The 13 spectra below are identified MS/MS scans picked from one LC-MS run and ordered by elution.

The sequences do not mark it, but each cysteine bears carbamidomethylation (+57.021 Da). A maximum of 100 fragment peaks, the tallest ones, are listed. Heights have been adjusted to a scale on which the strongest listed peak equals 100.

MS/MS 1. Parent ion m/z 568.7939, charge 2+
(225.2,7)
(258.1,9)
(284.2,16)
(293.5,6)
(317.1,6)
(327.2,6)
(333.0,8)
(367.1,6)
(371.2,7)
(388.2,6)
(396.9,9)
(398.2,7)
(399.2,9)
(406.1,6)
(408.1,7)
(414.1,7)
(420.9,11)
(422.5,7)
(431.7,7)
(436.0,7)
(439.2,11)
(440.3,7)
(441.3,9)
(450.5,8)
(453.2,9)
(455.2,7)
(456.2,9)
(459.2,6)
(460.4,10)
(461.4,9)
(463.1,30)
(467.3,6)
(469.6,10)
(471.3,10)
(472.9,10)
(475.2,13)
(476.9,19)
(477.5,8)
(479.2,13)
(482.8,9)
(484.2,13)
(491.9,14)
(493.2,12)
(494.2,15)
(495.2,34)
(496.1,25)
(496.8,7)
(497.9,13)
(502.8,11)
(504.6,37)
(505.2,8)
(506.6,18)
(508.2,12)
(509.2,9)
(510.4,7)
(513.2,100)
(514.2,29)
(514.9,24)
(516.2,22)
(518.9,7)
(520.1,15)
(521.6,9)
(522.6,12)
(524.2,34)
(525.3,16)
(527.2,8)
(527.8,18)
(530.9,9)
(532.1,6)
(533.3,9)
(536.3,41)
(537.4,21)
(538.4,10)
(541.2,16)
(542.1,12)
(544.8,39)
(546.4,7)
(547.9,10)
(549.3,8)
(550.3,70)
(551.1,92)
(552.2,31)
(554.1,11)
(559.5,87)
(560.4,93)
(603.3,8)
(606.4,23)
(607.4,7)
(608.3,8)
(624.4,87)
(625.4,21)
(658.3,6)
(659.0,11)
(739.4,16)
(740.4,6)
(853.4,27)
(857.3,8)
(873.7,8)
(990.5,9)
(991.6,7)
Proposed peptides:
* RAVADPENHK, firm
Elemental formula: C47H77N17O16; Share of listed intensity explained: 24%; Backbone bonds with an ion: 6 of 9
Peak annotations: 513.2 b5, 624.4 y5, 559.5 parent-H2O(2+), 514.2 b5 M+1, 853.4 b8, 625.4 y5 M+1, 284.2 y2, 739.4 y6 or b7, 990.5 b9, 527.2 y4, 991.6 b9 M+1, 455.2 y8(2+), 327.2 b3

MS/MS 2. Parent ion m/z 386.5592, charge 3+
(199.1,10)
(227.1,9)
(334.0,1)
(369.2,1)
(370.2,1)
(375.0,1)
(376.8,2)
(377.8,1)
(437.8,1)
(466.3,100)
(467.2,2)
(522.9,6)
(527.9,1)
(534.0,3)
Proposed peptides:
* LIGIAQRDGSK, good
Elemental formula: C49H88N16O16; Share of listed intensity explained: 91%; Backbone bonds with an ion: 3 of 10
Peak annotations: 466.3 y9(2+), 199.1 a2, 227.1 b2, 522.9 y10(2+), 376.8 b7(2+)

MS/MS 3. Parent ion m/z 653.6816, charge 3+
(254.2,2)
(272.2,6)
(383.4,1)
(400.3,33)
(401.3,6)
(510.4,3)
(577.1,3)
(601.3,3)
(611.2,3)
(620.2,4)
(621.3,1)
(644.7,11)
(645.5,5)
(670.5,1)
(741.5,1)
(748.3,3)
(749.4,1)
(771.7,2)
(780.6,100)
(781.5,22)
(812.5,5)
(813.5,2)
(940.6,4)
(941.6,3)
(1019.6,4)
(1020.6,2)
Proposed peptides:
* AVRETLAAKPDEYDPRK, good
Elemental formula: C85H139N25O28; Share of listed intensity explained: 71%; Backbone bonds with an ion: 6 of 16
Peak annotations: 780.6 b14(2+), 400.3 y3, 401.3 y3 M+1, 812.5 b8, 940.6 b9, 1019.6 y8, 577.1 b11(2+), 941.6 b9 M+1, 813.5 b8 M+1, 741.5 b7, 670.5 b6

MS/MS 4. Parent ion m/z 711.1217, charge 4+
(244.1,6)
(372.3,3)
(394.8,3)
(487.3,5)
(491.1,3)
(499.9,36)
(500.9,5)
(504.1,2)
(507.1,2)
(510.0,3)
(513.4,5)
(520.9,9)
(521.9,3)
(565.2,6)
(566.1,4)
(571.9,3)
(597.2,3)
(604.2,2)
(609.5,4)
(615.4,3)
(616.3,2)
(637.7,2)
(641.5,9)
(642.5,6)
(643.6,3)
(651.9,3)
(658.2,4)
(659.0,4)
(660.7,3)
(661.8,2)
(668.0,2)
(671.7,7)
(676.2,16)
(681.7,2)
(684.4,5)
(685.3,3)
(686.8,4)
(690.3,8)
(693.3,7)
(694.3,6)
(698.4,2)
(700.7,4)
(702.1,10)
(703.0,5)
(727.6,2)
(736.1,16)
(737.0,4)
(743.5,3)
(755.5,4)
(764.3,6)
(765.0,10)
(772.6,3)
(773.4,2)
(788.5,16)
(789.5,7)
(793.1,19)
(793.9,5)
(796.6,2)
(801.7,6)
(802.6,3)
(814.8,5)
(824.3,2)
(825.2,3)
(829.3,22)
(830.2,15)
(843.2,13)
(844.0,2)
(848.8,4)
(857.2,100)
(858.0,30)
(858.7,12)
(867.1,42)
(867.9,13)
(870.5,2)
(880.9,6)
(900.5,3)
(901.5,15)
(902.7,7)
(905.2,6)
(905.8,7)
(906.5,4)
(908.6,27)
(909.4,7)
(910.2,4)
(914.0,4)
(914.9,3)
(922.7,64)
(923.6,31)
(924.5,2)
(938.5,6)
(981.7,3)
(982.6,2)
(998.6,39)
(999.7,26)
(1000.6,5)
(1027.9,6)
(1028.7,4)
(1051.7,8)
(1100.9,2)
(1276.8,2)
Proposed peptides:
* GQNARSGGGVRPGFEGGQMPLFQRLPK, firm
Elemental formula: C123H197N41O35S; Share of listed intensity explained: 48%; Backbone bonds with an ion: 10 of 26
Peak annotations: 857.2 b18(2+), 922.7 b19(2+), 867.1 b25(3+), 998.6 y8, 499.9 y8(2+), 999.7 y8 M+1, 829.3 b24(3+), 793.1 b17(2+), 736.1 b15(2+), 788.5 y6, 901.5 y7 or y16(2+), 641.5 y5, 520.9 b11(2+), 789.5 y6 M+1, 244.1 y2, 513.4 y4

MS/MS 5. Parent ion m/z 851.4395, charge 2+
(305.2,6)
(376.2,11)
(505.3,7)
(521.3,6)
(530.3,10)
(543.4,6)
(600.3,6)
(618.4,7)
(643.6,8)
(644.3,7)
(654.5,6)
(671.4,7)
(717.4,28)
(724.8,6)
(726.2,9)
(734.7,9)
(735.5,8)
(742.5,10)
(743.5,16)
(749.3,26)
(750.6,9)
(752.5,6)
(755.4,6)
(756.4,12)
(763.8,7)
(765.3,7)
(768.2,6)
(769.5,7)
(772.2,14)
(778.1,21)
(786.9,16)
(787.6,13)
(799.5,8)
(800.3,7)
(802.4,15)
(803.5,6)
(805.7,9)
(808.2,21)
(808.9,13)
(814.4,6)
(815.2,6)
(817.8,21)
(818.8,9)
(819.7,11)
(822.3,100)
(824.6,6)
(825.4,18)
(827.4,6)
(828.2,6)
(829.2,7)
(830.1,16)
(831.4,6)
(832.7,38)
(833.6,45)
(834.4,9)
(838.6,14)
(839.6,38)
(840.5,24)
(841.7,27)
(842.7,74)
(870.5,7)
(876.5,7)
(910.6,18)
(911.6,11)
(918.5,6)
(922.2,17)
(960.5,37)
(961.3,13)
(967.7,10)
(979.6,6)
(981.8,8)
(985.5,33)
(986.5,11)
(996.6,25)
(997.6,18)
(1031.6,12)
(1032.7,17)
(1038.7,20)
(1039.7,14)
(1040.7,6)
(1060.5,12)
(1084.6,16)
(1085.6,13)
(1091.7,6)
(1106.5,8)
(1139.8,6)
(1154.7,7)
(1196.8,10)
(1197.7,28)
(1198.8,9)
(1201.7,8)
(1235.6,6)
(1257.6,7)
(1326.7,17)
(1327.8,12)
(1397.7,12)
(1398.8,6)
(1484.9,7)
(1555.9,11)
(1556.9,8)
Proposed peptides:
* ESAGRGIAQDVLEASAK, firm
Elemental formula: C70H120N22O27; Share of listed intensity explained: 35%; Backbone bonds with an ion: 13 of 16
Peak annotations: 842.7 parent-H2O(2+), 832.7 y8, 960.5 y9, 985.5 b10, 717.4 y7, 1197.7 b12, 1326.7 b13, 786.9 y16(2+), 743.5 y15(2+), 1084.6 b11, 1085.6 b11 M+1, 1031.6 y10, 1397.7 b14, 1327.8 b13 M+1, 1555.9 b16, 376.2 y4, 986.5 b10 M+1, 742.5 b8, 530.3 a6, 1198.8 b12 M+1, 1201.7 y12, 1556.9 b16 M+1, 1484.9 b15, 618.4 y6, 671.4 b7, 870.5 b9, 505.3 y5, 1398.8 b14 M+1, 814.4 y8-H2O, 654.5 b7-NH3, 305.2 y3

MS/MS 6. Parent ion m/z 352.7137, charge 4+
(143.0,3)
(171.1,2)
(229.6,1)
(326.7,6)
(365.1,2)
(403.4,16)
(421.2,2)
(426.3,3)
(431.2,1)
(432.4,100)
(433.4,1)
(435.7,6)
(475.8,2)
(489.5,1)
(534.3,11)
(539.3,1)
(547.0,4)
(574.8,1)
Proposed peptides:
* ISDDIIRHIVVK, firm
Elemental formula: C63H110N18O18; Share of listed intensity explained: 78%; Backbone bonds with an ion: 5 of 11
Peak annotations: 432.4 y11(3+), 403.4 y10(3+), 326.7 y8(3+), 547.0 y9(2+), 475.8 b8(2+)

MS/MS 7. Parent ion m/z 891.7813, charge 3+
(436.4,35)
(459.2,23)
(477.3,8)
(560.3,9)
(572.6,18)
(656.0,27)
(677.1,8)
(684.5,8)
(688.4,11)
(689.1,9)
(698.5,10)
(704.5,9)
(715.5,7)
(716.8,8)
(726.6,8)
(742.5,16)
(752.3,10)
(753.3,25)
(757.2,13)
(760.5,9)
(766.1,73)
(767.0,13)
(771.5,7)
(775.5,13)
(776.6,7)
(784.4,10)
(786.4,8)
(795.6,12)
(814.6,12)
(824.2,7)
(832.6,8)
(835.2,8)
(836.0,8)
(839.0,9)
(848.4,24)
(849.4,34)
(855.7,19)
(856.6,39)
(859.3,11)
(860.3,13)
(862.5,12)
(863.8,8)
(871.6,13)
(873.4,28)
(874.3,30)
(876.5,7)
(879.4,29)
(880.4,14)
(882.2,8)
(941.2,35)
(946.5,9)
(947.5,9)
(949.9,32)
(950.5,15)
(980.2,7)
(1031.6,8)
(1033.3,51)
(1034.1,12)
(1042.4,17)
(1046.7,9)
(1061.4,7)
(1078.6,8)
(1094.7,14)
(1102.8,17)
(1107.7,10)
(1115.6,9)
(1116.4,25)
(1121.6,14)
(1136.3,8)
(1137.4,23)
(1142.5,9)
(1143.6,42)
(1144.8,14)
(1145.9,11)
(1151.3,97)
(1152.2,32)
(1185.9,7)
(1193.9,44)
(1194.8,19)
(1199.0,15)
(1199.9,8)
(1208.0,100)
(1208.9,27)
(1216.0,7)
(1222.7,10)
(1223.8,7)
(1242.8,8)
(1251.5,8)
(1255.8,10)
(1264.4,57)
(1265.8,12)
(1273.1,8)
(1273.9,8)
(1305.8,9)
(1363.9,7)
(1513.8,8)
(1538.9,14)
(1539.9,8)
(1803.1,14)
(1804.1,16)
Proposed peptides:
* EATARARDYFEGYPPSSPSFAILK, firm
Elemental formula: C122H181N31O37; Share of listed intensity explained: 39%; Backbone bonds with an ion: 12 of 23
Peak annotations: 1208.0 b22(2+), 1151.3 y20(2+) or b21(2+), 766.1 b13(2+), 1264.4 b23(2+), 1143.6 y11, 436.4 b8(2+), 941.2 b17-H2O(2+), 949.9 b17(2+), 656.0 b11(2+), 572.6 y11(2+), 1042.4 b19(2+), 1804.1 y16 M+1, 1803.1 y16, 1144.8 y11 M+1, 775.5 y7, 871.6 b8, 814.6 b14(2+), 862.5 y8, 1046.7 y10, 1115.6 b20(2+), 684.5 b12(2+), 1273.1 y23(2+), 1513.8 b13-NH3, 776.6 y7 M+1, 1363.9 y13

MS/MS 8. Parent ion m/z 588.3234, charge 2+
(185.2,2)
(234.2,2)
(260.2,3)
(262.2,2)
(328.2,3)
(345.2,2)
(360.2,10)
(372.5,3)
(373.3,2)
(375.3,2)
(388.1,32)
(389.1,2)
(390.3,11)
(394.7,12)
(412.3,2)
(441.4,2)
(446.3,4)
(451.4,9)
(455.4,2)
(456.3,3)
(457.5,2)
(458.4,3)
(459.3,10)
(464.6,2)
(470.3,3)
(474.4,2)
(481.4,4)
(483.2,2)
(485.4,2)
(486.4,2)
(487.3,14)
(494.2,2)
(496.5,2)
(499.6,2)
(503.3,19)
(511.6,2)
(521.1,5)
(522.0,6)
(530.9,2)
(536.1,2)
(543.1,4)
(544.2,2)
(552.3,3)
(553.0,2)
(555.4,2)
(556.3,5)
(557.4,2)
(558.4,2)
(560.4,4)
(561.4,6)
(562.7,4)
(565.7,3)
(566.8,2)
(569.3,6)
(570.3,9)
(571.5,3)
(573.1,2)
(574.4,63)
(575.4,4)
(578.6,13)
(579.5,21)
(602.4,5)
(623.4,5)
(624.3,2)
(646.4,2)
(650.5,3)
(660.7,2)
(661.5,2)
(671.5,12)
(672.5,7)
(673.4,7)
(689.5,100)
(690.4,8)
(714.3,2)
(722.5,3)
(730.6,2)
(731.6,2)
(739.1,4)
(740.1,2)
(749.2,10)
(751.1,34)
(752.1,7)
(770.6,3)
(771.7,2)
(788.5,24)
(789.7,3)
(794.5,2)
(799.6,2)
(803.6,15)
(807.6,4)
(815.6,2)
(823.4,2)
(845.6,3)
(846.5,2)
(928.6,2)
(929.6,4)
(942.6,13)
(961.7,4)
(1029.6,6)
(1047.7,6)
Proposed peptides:
* [Gln->pyro-Glu]-QYLVDALRSK, firm
Elemental formula: C53H86N14O16; Share of listed intensity explained: 59%; Backbone bonds with an ion: 8 of 9
Peak annotations: 689.5 y6, 574.4 y5, 388.1 b3, 788.5 y7, 579.5 parent-H2O(2+), 503.3 y4, 487.3 b4, 942.6 b8, 671.5 y6-H2O, 394.7 y7(2+), 390.3 y3, 360.2 a3, 459.3 a4, 451.4 y8(2+), 690.4 y6 M+1, 1029.6 b9, 1047.7 y9-NH3, 602.4 b5, 556.3 y5-H2O, 575.4 y5 M+1, 470.3 b4-NH3, 789.7 y7 M+1, 389.1 b3 M+1, 486.4 y4-NH3, 234.2 y2

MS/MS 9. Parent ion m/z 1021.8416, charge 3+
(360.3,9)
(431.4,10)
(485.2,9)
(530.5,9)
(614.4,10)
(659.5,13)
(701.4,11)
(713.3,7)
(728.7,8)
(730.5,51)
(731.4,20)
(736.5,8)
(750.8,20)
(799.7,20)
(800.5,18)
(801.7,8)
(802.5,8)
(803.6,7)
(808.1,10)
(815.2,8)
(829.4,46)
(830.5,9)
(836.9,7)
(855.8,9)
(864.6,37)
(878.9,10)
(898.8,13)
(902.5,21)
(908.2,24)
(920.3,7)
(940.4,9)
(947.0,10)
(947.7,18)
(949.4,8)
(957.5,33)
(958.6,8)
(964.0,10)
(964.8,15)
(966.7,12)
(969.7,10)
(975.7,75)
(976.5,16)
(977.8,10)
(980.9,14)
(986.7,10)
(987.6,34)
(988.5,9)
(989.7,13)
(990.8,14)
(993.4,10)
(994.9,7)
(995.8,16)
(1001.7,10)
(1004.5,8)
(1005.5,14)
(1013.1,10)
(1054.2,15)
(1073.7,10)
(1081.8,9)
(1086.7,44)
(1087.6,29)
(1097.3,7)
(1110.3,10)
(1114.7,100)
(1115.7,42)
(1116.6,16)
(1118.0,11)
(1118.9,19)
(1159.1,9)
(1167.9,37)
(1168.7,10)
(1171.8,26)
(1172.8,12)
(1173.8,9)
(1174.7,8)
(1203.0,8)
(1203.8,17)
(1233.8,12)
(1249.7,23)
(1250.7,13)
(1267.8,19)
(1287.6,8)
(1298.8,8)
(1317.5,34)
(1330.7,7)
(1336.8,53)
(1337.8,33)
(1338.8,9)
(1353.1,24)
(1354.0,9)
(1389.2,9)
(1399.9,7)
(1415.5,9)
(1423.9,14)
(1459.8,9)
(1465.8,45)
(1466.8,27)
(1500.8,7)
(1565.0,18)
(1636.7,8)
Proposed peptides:
* IGDGQQRFIVGPCAVESYEQVAEVAAAAK, firm
Elemental formula: C133H211N37O44S; Share of listed intensity explained: 62%; Backbone bonds with an ion: 17 of 28
Peak annotations: 1114.7 b10, 975.7 y19(2+), 1336.8 y13, 730.5 y8, 829.4 y9, 1465.8 y14, 1086.7 y11, 1115.7 b10 M+1, 864.6 b16(2+), 1167.9 b21(2+), 1317.5 b24(2+), 987.6 a9, 957.5 y10, 1337.8 y13 M+1, 1087.6 y11 M+1, 1466.8 y14 M+1, 1171.8 b11, 908.2 b17(2+) or y25(3+), 1249.7 y12, 902.5 b8, 750.8 b14(2+), 731.4 y8 M+1, 1267.8 b23(2+), 1565.0 y15, 1054.2 b19(2+), 1423.9 b27(2+), 659.5 y7, 1250.7 y12 M+1, 898.8 y17(2+), 989.7 b18(2+), 1172.8 b11 M+1, 1118.0 b20(2+), 947.0 y18(2+), 431.4 y5, 830.5 y9 M+1, 530.5 y6, 360.3 y4, 1081.8 y21(2+), 958.6 y10 M+1, 1203.0 b22(2+)

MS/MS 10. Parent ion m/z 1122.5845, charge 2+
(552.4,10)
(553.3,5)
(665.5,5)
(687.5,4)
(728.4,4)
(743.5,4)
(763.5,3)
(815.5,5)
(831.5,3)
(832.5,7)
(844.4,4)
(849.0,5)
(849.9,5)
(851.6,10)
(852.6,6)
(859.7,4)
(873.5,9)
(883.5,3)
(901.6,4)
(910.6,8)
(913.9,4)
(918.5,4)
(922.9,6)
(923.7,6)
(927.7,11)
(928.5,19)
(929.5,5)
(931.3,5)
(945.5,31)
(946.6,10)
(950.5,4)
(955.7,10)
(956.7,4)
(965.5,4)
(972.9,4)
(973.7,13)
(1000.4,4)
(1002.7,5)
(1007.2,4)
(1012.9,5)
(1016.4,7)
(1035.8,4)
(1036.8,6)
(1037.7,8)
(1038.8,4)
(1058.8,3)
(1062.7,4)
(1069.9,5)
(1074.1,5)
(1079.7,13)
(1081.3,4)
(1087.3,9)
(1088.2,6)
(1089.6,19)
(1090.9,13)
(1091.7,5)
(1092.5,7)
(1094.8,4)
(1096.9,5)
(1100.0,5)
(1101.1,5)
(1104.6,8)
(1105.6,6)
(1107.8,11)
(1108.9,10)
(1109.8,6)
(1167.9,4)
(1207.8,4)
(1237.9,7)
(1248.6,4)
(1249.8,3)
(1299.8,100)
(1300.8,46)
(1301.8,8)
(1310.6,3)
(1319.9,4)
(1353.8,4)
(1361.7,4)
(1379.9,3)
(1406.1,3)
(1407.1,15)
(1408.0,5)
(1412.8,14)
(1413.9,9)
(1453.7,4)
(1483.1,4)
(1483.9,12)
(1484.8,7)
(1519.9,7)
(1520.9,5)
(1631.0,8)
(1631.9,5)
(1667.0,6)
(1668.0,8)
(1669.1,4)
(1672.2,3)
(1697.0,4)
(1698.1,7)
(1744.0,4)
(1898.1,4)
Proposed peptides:
* NVTWLM[Oxidation]ALPISEGELQVAEK, firm
Elemental formula: C100H162N24O32S; Share of listed intensity explained: 44%; Backbone bonds with an ion: 10 of 19
Peak annotations: 1299.8 y12, 1300.8 y12 M+1, 945.5 b8, 1089.6 y10, 928.5 b8-NH3, 1412.8 y13, 1483.9 y14, 927.7 b8-H2O, 946.6 b8 M+1, 1413.9 y13 M+1, 873.5 y8, 1631.0 y15, 1484.8 y14 M+1, 832.5 b7, 1002.7 y9, 1631.9 y15 M+1, 815.5 b7-NH3, 929.5 b8-NH3 M+1, 1898.1 b17, 743.5 b6-H2O, 1353.8 b12-H2O, 687.5 y6, 1744.0 y16

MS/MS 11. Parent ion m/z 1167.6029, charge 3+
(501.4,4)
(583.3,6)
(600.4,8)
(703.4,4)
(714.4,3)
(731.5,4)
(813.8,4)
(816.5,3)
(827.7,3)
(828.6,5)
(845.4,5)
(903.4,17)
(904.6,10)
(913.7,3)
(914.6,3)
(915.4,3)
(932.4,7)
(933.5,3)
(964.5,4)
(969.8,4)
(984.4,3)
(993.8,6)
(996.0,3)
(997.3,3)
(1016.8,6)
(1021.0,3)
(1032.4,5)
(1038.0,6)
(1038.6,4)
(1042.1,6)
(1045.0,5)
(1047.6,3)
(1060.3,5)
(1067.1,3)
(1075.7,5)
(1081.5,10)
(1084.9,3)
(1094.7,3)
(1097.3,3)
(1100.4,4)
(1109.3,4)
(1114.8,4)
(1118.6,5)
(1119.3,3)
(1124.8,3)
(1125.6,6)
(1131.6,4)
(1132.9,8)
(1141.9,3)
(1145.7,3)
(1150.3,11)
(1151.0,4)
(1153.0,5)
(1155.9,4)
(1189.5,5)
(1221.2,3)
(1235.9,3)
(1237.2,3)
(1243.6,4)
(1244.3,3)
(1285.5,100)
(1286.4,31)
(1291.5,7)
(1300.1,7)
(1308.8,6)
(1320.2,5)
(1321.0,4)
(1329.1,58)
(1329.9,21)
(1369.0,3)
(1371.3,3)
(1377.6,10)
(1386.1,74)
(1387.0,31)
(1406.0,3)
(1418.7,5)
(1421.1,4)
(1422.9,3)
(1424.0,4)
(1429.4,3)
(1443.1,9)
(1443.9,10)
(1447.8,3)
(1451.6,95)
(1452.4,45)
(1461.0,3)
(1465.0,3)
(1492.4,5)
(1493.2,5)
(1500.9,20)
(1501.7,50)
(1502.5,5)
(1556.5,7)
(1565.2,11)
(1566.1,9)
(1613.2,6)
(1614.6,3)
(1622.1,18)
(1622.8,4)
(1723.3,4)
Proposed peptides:
* MQLQVMNSPFNQEQAELLNRLLPTLTESQK, good
Elemental formula: C151H250N42O49S2; Share of listed intensity explained: 45%; Backbone bonds with an ion: 10 of 29
Peak annotations: 1285.5 y11 or y22(2+), 1451.6 y25(2+), 1386.1 y24(2+), 1329.1 y23(2+), 1500.9 y26(2+), 903.4 y8, 1565.2 y27(2+), 904.6 y8 M+1, 1081.5 y28(3+), 600.4 b5, 932.4 b8, 1042.1 y18(2+), 1418.7 b12, 845.4 b7, 501.4 b4, 915.4 b8-NH3, 913.7 y16(2+), 933.5 b8 M+1

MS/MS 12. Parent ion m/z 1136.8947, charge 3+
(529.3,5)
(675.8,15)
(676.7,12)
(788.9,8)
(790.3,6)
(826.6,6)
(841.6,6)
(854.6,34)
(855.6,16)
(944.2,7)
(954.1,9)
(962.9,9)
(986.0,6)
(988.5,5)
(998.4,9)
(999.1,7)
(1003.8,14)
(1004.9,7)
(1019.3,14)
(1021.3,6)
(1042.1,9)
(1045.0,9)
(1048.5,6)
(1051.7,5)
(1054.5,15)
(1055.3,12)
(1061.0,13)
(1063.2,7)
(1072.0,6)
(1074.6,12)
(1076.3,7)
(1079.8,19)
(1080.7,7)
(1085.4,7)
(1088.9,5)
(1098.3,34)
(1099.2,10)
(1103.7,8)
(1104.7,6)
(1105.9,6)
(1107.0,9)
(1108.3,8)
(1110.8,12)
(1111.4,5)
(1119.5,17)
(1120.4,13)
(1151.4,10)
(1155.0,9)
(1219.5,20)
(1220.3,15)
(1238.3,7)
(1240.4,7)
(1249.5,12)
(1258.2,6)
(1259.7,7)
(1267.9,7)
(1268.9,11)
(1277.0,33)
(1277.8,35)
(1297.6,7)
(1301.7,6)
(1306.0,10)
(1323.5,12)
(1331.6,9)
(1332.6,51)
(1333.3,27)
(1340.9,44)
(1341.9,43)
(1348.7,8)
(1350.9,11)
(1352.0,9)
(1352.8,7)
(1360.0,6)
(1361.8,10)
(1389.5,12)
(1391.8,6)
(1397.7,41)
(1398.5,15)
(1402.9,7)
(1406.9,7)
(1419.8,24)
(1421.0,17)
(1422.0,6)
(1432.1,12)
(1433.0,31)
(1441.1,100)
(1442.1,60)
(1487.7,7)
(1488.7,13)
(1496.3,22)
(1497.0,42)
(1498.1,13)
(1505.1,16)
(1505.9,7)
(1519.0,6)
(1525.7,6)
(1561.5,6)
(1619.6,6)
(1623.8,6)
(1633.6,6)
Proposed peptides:
* ATDLQSIQDEISALTDEIDGISNRTEFNGKK, good
Elemental formula: C143H234N40O56; Share of listed intensity explained: 28%; Backbone bonds with an ion: 14 of 30
Peak annotations: 1441.1 y26(2+), 1340.9 y24(2+), 1098.3 y20(2+), 854.6 y15(2+), 1277.0 y23(2+), 1219.5 y22(2+), 1079.8 y29(3+), 1505.1 y27(2+), 1054.5 y19(2+), 1019.3 y18(2+), 1003.8 y27(3+), 1350.9 y12, 1352.0 y12 M+1, 962.9 y17(2+), 1155.0 y21(2+), 1561.5 y28(2+), 1301.7 b12, 529.3 b5

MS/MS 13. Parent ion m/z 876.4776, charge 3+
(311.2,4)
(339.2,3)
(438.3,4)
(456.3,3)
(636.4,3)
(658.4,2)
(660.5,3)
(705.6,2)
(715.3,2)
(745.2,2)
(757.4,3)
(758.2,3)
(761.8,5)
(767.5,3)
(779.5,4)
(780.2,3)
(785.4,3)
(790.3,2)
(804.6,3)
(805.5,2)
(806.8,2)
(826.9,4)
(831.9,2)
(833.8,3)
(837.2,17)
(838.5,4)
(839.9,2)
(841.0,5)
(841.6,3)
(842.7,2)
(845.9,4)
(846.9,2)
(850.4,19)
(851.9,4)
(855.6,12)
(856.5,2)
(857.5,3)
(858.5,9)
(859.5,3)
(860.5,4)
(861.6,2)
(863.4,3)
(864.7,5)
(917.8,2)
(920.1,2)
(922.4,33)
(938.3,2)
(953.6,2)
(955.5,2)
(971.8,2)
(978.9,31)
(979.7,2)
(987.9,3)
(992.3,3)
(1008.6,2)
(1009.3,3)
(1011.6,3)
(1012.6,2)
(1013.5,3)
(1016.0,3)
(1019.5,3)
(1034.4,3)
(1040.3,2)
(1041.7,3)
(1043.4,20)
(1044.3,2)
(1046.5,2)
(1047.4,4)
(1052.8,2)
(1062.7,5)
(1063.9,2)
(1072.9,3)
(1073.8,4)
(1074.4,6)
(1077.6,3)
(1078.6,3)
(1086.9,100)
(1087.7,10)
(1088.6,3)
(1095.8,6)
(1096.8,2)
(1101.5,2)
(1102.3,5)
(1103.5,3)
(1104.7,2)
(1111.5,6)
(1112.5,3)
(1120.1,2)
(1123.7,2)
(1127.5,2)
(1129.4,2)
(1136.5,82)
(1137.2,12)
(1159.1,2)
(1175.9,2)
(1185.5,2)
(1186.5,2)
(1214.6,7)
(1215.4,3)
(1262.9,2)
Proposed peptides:
* EAGVVSEIVADEIGVAAMLLGAGRATK, good
Elemental formula: C113H195N31O38S; Share of listed intensity explained: 48%; Backbone bonds with an ion: 7 of 26
Peak annotations: 1086.9 y22(2+), 1136.5 y23(2+), 922.4 y19(2+), 978.9 y20(2+), 1043.4 y21(2+), 837.2 y17(2+), 785.4 b8, 456.3 b5, 660.5 y7, 955.5 b10

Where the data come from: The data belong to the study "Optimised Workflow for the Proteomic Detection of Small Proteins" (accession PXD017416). Material from Bacillus subtilis subsp. subtilis str. 168 was analysed. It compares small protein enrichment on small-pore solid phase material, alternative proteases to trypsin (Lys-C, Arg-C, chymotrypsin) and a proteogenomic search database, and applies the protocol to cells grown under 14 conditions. Experimental condition: strain: 168 trp+; material: cells (intracellular proteins); extract: Lys-C digest; method: LTQ Orbitrap Elite, CID. Enzyme: trypsin. Fragmentation technique: CID. Fragment masses are of low resolution, good to about 0.5 m/z.